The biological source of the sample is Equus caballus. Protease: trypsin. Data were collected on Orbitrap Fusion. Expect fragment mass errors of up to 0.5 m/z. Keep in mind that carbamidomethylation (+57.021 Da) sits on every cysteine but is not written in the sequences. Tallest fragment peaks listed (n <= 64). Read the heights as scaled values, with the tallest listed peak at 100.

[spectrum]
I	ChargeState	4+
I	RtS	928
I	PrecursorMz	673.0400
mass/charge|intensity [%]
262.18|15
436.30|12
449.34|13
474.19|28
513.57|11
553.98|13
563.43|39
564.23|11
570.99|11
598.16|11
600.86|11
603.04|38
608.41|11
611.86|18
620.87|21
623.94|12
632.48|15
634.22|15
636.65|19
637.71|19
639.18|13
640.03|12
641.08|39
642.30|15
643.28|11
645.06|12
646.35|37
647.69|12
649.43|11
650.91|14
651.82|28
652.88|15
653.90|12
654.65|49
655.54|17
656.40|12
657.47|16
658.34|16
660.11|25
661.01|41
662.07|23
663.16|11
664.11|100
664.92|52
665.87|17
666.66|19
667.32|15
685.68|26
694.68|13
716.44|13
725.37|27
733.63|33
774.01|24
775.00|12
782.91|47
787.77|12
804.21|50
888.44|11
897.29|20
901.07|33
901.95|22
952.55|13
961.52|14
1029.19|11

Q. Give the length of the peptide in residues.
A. It contains 23 residues.

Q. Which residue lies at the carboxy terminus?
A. Arginine, symbol R.

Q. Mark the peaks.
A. 262.18 = y2 | 449.34 = b8++ | 474.19 = y4 | 563.43 = b10++ | 608.41 = b6 | 620.87 = b11++ | 634.22 = y5 | 661.01 = y11++ | 725.37 = y12++ | 782.91 = y13++ | 897.29 = b8 or y15++ | 901.07 = b15++ | 961.52 = y16++

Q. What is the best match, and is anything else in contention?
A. ASRPPVCEDIDECRDPGTCPDSR
Confidence in the match: 99%

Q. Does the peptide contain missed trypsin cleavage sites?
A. 1 found, after R14.